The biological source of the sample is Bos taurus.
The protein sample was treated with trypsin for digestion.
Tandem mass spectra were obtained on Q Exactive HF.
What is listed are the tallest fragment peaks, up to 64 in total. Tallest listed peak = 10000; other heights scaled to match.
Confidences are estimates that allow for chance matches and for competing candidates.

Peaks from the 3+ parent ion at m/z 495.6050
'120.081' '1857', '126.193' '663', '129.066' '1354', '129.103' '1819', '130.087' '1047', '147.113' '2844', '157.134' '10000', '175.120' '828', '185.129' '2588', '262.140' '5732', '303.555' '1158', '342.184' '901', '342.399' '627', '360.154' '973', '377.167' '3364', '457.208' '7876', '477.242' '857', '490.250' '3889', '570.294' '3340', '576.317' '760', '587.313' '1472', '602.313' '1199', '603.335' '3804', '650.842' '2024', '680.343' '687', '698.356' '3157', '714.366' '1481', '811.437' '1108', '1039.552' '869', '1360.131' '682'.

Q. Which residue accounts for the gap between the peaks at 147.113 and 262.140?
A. With a residue mass of 115.027, aspartate (D) matches the gap of 115.027.

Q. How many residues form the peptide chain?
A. Residue count: 13.

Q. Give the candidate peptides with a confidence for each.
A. AIPPFDIQIIDDK
Estimated confidence: confident, 99%

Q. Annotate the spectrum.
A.
120.081 → imm(F)
129.103 → y1-H2O+
130.087 → y1-NH3+
147.113 → y1+
157.134 → a2+
185.129 → b2+
262.140 → y2+
342.184 → internal-PPF
360.154 → internal-PFD
377.167 → y3+
457.208 → internal-PPFD
490.250 → y4+
570.294 → internal-PPFDI
602.313 → y10++
603.335 → y5+
650.842 → y11++
698.356 → internal-PPFDIQ
714.366 → y6-NH3+

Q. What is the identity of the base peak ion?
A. The signal at m/z 157.134 corresponds to a2+, namely the first 2 residues (AI), charge 1+, minus CO.

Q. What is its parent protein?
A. Acyl-coenzyme A synthetase ACSM1, mitochondrial (ACSM1, Q9BEA2), residues 392 to 404.

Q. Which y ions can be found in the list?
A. y1, y2, y3, y4, y5, y10 and y11.